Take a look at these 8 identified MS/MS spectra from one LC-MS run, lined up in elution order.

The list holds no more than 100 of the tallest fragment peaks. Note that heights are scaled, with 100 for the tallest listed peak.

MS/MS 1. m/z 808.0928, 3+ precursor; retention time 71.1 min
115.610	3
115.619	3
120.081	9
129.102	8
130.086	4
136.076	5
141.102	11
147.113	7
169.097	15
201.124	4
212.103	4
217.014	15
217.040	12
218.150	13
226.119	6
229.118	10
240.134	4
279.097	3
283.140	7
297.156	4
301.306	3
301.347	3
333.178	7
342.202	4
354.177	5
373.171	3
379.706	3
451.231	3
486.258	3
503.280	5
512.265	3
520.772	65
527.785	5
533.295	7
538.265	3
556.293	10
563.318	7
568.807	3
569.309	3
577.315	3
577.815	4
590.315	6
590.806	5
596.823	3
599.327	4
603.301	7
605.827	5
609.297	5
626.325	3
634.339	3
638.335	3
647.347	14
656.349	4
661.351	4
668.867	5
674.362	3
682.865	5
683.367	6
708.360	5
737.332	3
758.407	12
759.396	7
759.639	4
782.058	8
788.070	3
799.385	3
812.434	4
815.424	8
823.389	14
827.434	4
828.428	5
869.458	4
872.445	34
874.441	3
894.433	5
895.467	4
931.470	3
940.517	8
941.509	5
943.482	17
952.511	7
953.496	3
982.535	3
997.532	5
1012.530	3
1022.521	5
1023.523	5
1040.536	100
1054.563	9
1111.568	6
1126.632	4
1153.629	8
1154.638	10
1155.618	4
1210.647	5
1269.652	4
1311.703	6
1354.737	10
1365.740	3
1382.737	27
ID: LDLGSGGRALGGVGTAPAGGPASAVDAK
Estimated confidence: confident, 99%
PTMs: none | Elemental formula: C102H172N32O36 | Calculated monoisotopic mass: 2421.2612 Da | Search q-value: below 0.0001
Ions assigned: 129.102 = y1-18; 130.086 = y1-17; 141.102 = internal AP-28; 147.113 = y1; 169.097 = internal AP; 201.124 = a2; 212.103 = internal GGP; 218.150 = y2; 226.119 = internal PAG; 229.118 = b2; 240.134 = internal APA; 283.140 = internal PAGG; 297.156 = internal APAG; 333.178 = y3; 342.202 = b3; 373.171 = internal DLGS; 379.706 = y8^2+; 451.231 = internal PAGGPA; 486.258 = b5; 503.280 = y5; 512.265 = y12-17^2+; 520.772 = y12^2+; 527.785 = b12^2+; 556.293 = y13^2+; 568.807 = b13-17^2+; 569.309 = b13-17^2+ isotope; 577.315 = b13^2+; 577.815 = b13^2+ isotope; 590.315 = y6; 596.823 = b14-18^2+; 605.827 = b14^2+; 626.325 = y15-18^2+; 647.347 = b15-18^2+; 656.349 = b15^2+; 661.351 = y7; 682.865 = b16-18^2+; 683.367 = b16-17^2+; 758.407 = y8; 815.424 = y9; 827.434 = b9; 872.445 = y10; 940.517 = b10; 943.482 = y11; 997.532 = b11; 1012.530 = y24^2+; 1022.521 = y12-18; 1023.523 = y12-17; 1040.536 = y12; 1054.563 = b12; 1111.568 = y13; 1153.629 = b13; 1154.638 = b13 isotope; 1210.647 = b14; 1269.652 = y15; 1311.703 = b15; 1354.737 = a16; 1382.737 = b16

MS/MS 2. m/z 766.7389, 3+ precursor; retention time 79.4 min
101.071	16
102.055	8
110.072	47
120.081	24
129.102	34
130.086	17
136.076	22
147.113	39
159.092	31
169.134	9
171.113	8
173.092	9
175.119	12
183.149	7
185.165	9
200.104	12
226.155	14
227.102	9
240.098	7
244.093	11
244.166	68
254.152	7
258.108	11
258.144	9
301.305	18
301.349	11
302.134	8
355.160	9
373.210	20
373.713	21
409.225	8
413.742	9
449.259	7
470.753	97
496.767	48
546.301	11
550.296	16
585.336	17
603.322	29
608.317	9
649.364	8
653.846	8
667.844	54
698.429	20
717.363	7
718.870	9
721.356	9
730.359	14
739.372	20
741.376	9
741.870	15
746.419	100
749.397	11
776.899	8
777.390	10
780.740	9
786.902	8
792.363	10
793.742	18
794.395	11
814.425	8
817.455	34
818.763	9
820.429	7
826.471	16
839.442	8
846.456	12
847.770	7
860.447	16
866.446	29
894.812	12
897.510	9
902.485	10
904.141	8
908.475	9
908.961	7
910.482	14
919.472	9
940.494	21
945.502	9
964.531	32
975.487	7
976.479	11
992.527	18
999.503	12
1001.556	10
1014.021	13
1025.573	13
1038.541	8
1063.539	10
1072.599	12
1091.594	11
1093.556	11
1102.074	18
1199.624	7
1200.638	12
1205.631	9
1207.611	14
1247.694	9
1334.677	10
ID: ATVHVRVNDVNEFAPVFVER
Estimated confidence: confident, 99%
PTMs: none | Elemental formula: C103H160N30O30 | Calculated monoisotopic mass: 2297.1917 Da | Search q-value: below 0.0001
Ions assigned: 102.055 = E immonium; 110.072 = H immonium; 120.081 = F immonium; 173.092 = b2; 175.119 = y1; 244.093 = internal NE; 244.166 = a3; 254.152 = b3-18; 373.713 = y6^2+; 409.225 = b4; 496.767 = b9^2+; 546.301 = b10^2+; 550.296 = y4; 603.322 = b11^2+; 649.364 = y5; 653.846 = y11^2+; 667.844 = b12^2+; 741.376 = b13^2+; 746.419 = y6; 776.899 = b14^2+; 817.455 = y7; 866.446 = b16-17^2+; 945.502 = y16^2+; 964.531 = y8; 975.487 = b9-17; 992.527 = b9; 1014.021 = y17^2+; 1091.594 = b10; 1093.556 = y9; 1205.631 = b11; 1207.611 = y10; 1334.677 = b12

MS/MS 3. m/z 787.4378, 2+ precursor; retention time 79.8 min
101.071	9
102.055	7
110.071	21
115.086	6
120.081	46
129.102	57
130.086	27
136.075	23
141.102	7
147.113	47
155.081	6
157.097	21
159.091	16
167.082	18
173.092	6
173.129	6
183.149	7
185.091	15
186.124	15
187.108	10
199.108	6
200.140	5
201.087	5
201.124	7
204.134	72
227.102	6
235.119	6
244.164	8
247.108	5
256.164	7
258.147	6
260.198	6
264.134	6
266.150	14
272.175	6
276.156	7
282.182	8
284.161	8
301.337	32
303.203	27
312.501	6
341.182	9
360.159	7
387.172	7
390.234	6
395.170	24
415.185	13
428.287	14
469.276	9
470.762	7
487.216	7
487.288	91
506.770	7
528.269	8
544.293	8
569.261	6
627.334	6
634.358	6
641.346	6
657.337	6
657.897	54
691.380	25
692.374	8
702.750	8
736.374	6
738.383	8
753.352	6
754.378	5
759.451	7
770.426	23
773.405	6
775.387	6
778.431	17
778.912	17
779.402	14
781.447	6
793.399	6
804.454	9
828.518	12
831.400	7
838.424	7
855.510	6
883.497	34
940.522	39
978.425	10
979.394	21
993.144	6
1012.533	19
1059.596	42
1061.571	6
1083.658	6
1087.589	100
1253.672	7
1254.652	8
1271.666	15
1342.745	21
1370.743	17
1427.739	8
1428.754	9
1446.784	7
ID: SGDARVALIGFPSVGK
Estimated confidence: confident, 99%
PTMs: none | Elemental formula: C70H116N20O21 | Calculated monoisotopic mass: 1572.8624 Da | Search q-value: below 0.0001
Ions assigned: 120.081 = F immonium; 129.102 = y1-18; 130.086 = y1-17; 147.113 = y1; 157.097 = internal VG; 167.082 = internal PS-18; 185.091 = internal PS; 186.124 = y2-18; 187.108 = y2-17; 204.134 = y2; 266.150 = internal PSV-18; 284.161 = internal PSV; 303.203 = y3; 341.182 = internal PSVG; 390.234 = y4; 469.276 = y5-18; 470.762 = b10^2+; 487.288 = y5; 544.293 = b11^2+; 569.261 = b6-17; 627.334 = b13-18^2+; 634.358 = y6; 657.337 = b7; 657.897 = y13^2+; 691.380 = y7; 778.431 = p-18^2+; 804.454 = y8; 855.510 = a9; 883.497 = b9; 940.522 = b10; 1059.596 = a11; 1087.589 = b11; 1253.672 = b13-18; 1254.652 = b13-17; 1271.666 = b13; 1342.745 = a14; 1370.743 = b14

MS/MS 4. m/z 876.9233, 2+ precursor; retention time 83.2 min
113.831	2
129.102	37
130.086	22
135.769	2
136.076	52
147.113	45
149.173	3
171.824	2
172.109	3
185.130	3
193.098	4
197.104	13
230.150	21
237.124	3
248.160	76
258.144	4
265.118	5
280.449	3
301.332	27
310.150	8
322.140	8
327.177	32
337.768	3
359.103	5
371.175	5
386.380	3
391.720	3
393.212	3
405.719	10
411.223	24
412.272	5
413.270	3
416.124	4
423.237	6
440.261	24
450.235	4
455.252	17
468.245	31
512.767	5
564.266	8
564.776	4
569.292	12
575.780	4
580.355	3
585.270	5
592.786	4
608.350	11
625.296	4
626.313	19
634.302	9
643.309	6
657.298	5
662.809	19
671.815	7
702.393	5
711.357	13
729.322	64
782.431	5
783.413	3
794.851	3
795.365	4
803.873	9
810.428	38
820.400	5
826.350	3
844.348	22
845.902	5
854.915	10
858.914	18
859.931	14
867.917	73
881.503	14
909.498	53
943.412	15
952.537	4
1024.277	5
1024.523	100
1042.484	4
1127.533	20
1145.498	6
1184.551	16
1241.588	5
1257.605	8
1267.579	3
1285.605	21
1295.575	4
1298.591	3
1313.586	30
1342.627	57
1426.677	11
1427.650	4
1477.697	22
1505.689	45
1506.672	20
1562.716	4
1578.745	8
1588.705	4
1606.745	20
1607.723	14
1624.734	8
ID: (ac)-AGRLPACVVDCGTGYTK
Estimated confidence: confident, 99%
PTMs: acetylation on the N-terminus | Elemental formula: C74H121N21O24S2 | Calculated monoisotopic mass: 1751.8335 Da | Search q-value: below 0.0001
Ions assigned: 129.102 = y1-18; 130.086 = y1-17; 136.076 = Y immonium; 147.113 = y1; 230.150 = y2-18; 237.124 = internal YT-28; 248.160 = y2; 265.118 = internal YT; 310.150 = b3-17; 322.140 = internal TGY; 327.177 = b3; 371.175 = internal PACV; 393.212 = y3-18; 405.719 = b8^2+; 411.223 = y3; 423.237 = b4-17; 440.261 = b4; 450.235 = y4-18; 455.252 = b9^2+; 468.245 = y4; 512.767 = b10^2+; 564.266 = b11^2+; 569.292 = y5; 580.355 = a6; 585.270 = internal PACVVD; 592.786 = b12^2+; 608.350 = b6; 626.313 = y6; 634.302 = b13-18^2+; 643.309 = b13^2+; 657.298 = y13^2+; 662.809 = b14-18^2+; 671.815 = b14^2+; 711.357 = b7; 729.322 = y7; 782.431 = a8; 795.365 = b16-17^2+; 803.873 = b16^2+; 810.428 = b8; 820.400 = y16^2+; 844.348 = y8; 867.917 = p-18^2+; 881.503 = a9; 909.498 = b9; 943.412 = y9; 1024.523 = b10; 1042.484 = y10; 1127.533 = b11; 1145.498 = y11; 1184.551 = b12; 1257.605 = a13; 1267.579 = b13-18; 1285.605 = b13; 1295.575 = y13-18; 1313.586 = y13; 1342.627 = b14; 1426.677 = y14; 1477.697 = a15; 1505.689 = b15; 1578.745 = a16; 1588.705 = b16-18; 1606.745 = b16

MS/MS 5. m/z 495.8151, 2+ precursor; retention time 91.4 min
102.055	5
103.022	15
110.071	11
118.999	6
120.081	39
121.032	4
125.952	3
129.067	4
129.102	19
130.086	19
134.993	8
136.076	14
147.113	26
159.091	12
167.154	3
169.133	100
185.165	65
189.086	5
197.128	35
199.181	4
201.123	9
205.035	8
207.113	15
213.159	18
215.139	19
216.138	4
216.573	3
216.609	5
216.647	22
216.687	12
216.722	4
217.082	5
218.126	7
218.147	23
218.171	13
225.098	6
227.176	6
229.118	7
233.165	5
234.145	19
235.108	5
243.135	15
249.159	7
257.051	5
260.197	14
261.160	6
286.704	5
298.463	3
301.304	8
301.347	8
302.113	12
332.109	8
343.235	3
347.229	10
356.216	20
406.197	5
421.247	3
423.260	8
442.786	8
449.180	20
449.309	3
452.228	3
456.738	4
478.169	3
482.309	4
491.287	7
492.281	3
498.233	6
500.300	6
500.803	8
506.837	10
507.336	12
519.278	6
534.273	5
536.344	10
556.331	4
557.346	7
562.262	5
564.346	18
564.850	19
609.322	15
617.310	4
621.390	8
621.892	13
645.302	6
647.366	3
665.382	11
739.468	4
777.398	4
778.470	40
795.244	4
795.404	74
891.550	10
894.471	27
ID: VLLELYIK
Estimated confidence: confident, 99%
PTMs: none | Elemental formula: C49H83N9O12 | Calculated monoisotopic mass: 989.6161 Da | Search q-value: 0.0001
Ions assigned: 102.055 = E immonium; 129.102 = y1-18; 130.086 = y1-17; 136.076 = Y immonium; 147.113 = y1; 185.165 = a2; 213.159 = b2; 260.197 = y2; 356.216 = internal LLE; 406.197 = internal ELY; 423.260 = y3; 519.278 = internal LELY; 536.344 = y4; 665.382 = y5; 778.470 = y6; 891.550 = y7

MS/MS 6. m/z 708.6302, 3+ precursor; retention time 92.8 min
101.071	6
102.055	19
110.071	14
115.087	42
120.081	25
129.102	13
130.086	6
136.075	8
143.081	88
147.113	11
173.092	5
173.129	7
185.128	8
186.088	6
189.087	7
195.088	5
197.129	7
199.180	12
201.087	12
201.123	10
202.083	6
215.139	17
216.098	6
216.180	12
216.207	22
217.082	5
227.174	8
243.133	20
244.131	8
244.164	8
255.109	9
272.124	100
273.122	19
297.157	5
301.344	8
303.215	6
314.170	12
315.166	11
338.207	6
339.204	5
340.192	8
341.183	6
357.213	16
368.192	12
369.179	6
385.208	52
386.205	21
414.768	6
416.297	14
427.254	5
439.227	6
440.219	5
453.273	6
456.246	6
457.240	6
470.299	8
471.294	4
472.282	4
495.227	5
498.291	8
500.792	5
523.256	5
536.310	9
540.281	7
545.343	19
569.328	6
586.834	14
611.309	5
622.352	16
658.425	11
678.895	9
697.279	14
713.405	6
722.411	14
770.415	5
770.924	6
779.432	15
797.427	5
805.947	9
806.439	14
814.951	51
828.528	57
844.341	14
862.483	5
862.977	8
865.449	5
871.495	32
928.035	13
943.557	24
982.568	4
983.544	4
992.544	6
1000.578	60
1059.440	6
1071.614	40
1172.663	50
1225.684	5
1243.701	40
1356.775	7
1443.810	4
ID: SGEEDFESLASQFSDCSSAK
Estimated confidence: probable, 90%
PTMs: none | Elemental formula: C87H130N22O38S | Calculated monoisotopic mass: 2122.8637 Da | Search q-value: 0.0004
Ions assigned: 101.071 = Q immonium; 102.055 = E immonium; 120.081 = F immonium; 129.102 = y1-18; 130.086 = y1-17; 147.113 = y1; 201.123 = y2-17; 495.227 = y5; 697.279 = y7; 844.341 = y8; 1059.440 = y10
Another precursor seems to contribute: AAELIANSLATAGDGLIELRK, charge 3, m/z 709.40; its peaks: 143.081 = b2; 272.124 = b3; 303.215 = y2; 385.208 = b4; 416.297 = y3; 498.291 = b5; 545.343 = y4; 569.328 = b6; 658.425 = y5; 828.528 = y7; 943.557 = y8; 1000.578 = y9; 1071.614 = y10; 1172.663 = y11; 1243.701 = y12; 1356.775 = y13; 1443.810 = y14

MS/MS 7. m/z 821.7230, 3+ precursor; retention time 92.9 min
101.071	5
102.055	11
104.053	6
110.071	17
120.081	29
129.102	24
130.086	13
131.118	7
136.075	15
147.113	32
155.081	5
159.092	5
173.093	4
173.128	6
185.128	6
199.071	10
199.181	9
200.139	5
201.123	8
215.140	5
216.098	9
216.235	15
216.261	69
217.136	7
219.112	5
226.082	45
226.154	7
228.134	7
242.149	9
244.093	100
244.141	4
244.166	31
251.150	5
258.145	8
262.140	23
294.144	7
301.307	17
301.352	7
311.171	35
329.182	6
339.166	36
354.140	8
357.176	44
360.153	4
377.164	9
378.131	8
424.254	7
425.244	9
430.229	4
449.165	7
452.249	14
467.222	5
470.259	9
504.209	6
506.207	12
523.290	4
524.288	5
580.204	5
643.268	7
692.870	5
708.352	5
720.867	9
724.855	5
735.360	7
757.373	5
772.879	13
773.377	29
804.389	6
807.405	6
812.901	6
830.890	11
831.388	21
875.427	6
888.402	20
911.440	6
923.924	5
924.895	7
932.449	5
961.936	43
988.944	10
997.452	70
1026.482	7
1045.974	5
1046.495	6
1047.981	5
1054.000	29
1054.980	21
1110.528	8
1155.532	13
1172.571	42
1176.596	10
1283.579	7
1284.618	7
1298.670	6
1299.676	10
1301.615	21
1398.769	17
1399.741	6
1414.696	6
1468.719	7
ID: ENIIAFDDMIEPYRLHEDDK
Estimated confidence: confident, 99%
PTMs: none | Elemental formula: C108H163N27O37S | Calculated monoisotopic mass: 2462.1424 Da | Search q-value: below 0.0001
Ions assigned: 102.055 = a1; 104.053 = M immonium; 110.071 = H immonium; 120.081 = F immonium; 129.102 = y1-18; 130.086 = y1-17; 136.075 = Y immonium; 147.113 = y1; 185.128 = internal IA; 200.139 = internal NI-28; 216.098 = a2; 219.112 = internal AF; 226.082 = b2-18; 228.134 = internal NI; 244.093 = b2; 251.150 = internal LH; 262.140 = y2; 329.182 = a3; 339.166 = b3-18; 357.176 = b3; 377.164 = y3; 378.131 = internal FDD; 449.165 = internal AFDD; 452.249 = b4-18; 470.259 = b4; 506.207 = y4; 523.290 = b5-18; 643.268 = y5; 773.377 = y12^2+; 830.890 = y13^2+; 831.388 = y13^2+ isotope; 888.402 = y14^2+; 961.936 = y15^2+; 988.944 = y16-17^2+; 997.452 = y16^2+; 1054.000 = y17^2+; 1110.528 = y18^2+; 1155.532 = y9-17; 1172.571 = y9; 1301.615 = y10; 1414.696 = y11

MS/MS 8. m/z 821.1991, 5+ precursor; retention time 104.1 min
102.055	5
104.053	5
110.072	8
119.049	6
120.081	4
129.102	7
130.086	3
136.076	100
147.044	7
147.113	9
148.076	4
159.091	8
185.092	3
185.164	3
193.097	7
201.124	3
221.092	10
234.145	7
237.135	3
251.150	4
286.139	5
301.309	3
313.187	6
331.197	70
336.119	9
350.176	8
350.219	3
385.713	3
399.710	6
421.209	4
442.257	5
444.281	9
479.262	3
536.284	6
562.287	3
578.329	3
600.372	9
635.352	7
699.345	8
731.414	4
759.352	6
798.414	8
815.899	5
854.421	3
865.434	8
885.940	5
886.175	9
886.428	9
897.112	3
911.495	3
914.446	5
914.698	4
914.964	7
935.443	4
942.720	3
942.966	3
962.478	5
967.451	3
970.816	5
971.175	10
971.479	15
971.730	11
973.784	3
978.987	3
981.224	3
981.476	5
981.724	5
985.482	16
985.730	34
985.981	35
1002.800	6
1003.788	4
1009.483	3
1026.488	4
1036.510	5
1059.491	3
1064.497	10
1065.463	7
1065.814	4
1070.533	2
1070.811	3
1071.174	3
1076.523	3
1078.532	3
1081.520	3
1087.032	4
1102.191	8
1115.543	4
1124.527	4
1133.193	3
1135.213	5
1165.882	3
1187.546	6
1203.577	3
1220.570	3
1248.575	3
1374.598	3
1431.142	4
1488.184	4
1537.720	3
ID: YGDILHVINASDDEWWQARRVTLDGDSEEMGVIPSK
Estimated confidence: confident, 99%
PTMs: none | Elemental formula: C179H273N49O60S | Calculated monoisotopic mass: 4100.9538 Da | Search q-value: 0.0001
Ions assigned: 102.055 = E immonium; 104.053 = M immonium; 110.072 = H immonium; 129.102 = y1-18; 130.086 = y1-17; 136.076 = Y immonium; 147.113 = y1; 159.091 = W immonium; 185.092 = internal PS; 193.097 = a2; 201.124 = internal VT; 221.092 = b2; 234.145 = y2; 237.135 = internal HV; 251.150 = internal LH; 286.139 = internal GDI; 313.187 = y3-18; 331.197 = y3; 336.119 = b3; 350.176 = b6^2+; 350.219 = internal LHV; 399.710 = b7^2+; 444.281 = y4; 479.262 = internal DILH; 562.287 = b5; 600.372 = y6; 699.345 = b6; 731.414 = y7; 798.414 = b7; 897.112 = y23^3+; 911.495 = b8; 935.443 = y24^3+; 971.479 = y9-18; 973.784 = y25^3+; 1002.800 = y26^3+; 1009.483 = b26^3+; 1026.488 = y27^3+; 1059.491 = y10-17; 1064.497 = y28^3+; 1076.523 = y10; 1102.191 = y29^3+; 1124.527 = b29^3+; 1135.213 = y30^3+; 1248.575 = y12

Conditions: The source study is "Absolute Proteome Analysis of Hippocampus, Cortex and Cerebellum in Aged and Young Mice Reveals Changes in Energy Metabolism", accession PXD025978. Taxon: Mus musculus. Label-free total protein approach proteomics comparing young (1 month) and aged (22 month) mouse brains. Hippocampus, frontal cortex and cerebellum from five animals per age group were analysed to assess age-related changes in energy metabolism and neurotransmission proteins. Conditions of this sample: strain: C57BL/10J; extract: SDS lysate, MED FASP LysC and trypsin digest. Protease: trypsin. MS2 spectra: HCD, acquired on Q Exactive HF.